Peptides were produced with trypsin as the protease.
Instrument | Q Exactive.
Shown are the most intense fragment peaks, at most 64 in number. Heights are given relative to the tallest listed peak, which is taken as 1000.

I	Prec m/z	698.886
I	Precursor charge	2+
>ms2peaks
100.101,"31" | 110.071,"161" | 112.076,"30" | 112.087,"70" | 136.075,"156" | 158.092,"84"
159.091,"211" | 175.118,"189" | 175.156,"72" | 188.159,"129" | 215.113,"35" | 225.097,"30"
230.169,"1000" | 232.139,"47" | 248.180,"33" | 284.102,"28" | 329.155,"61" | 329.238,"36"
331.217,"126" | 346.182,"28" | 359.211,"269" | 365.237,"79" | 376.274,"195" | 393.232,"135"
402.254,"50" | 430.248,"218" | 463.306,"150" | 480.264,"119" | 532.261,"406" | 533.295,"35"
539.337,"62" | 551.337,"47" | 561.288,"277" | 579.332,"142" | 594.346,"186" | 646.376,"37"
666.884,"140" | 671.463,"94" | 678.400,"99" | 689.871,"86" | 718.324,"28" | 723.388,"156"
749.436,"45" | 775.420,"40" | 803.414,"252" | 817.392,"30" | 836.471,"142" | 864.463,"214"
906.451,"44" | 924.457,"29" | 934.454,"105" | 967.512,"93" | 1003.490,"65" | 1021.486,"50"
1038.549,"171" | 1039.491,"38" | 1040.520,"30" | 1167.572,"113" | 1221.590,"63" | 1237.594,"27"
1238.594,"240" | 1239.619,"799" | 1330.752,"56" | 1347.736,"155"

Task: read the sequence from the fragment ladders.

The 2+ precursor at m/z 698.886 corresponds to a neutral mass of 1395.757 Da.

y-ion series, C-terminus onward, starting at 19.018 (water plus a proton):
y1 376.274: +357.256 = K(+229.16)
y2 463.306: +87.032 = S
y3 594.346: +131.040 = M
y4 723.388: +129.042 = E
y5 836.471: +113.083 = L/I
y6 967.512: +131.041 = M
y7 1038.549: +71.037 = A
Final y -> MH+: 358.22 = E with the terminal +229.16

The b-ion series, read from the N-terminus, with a start of 1.007 (one proton):
b1 359.211: +358.204 = E with the terminal +229.16
b2 430.248: +71.037 = A
b3 561.288: +131.040 = M
b5 803.414: +242.126 = a gap that could be E + L/I
b6 934.454: +131.040 = M
b7 1021.486: +87.032 = S
(MH+ - H2O) less the final b ion: 357.27 = K(+229.16)

Spectrum assigned to [TMT6plex]-EAMLEMSK[TMT6plex] (calc. 1395.751 Da). Caveat: nothing in these steps tells L from I.

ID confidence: firm, 99%
Labelled peaks: 230.169 (intact tag), 331.217 (a(1)), 359.211 (b(1)), 376.274 (y(1)), 402.254 (a(2)), 430.248 (b(2)), 463.306 (y(2)), 533.295 (a(3)), 561.288 (b(3)), 594.346 (y(3)), 689.871 (parent-H2O++), 723.388 (y(4)), 775.420 (a(5)), 803.414 (b(5)), 836.471 (y(5)), 934.454 (b(6)), 967.512 (y(6)), 1021.486 (b(7)), 1038.549 (y(7))